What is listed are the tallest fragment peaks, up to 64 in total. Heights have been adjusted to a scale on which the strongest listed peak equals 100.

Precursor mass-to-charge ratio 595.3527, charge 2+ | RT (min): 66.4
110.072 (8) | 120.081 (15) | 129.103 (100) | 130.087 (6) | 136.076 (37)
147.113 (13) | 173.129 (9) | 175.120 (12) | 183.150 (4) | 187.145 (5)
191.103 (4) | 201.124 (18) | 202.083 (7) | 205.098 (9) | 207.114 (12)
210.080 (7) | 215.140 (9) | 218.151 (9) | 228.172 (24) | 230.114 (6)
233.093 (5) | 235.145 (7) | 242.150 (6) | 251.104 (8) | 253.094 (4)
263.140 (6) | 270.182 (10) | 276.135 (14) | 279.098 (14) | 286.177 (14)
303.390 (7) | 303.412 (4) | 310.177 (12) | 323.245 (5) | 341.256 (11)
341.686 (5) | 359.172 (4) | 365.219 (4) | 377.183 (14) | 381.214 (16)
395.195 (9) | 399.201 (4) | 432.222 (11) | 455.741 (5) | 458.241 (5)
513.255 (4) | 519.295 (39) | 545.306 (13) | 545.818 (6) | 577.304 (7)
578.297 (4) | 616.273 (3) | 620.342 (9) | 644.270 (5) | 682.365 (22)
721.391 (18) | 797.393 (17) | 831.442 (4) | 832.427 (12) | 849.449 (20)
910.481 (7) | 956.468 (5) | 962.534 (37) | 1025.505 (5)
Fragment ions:
y1 +K 147.113
y2 +A 218.151
y3 +F 365.219
y5 +PG 519.295
y6 +T 620.342
y7 +T 721.391
y8 +Q 849.449
y9 +I 962.534
y10 2+ +K 545.818
b2 +VK 228.172
b3 +I 341.256
y1-H2O 129.103
y1-NH3 130.087
y2-NH3 201.124
y8-H2O 831.442
y8-NH3 832.427
b3-H2O 323.245
int GFA 276.135
immonium F 120.081
ID: VKIQTTPGFAK [almost certain]
Mods: none
Cleavages seen: 9 of 10
From protein: Phosphate carrier protein, mitochondrial (Mpcp1, Q7JUS9)
Position in protein: 198-208
Precursor neutral mass: 1188.691 Da

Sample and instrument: The material is from Drosophila melanogaster. Larvae grown on holidic food with light or isotope-labelled serine; total larval proteins reduced, alkylated, trypsin-digested, desalted on C18; LC-MS/MS on Q Exactive HF. Peptides were generated by digestion with trypsin. Fragmentation was carried out by HCD.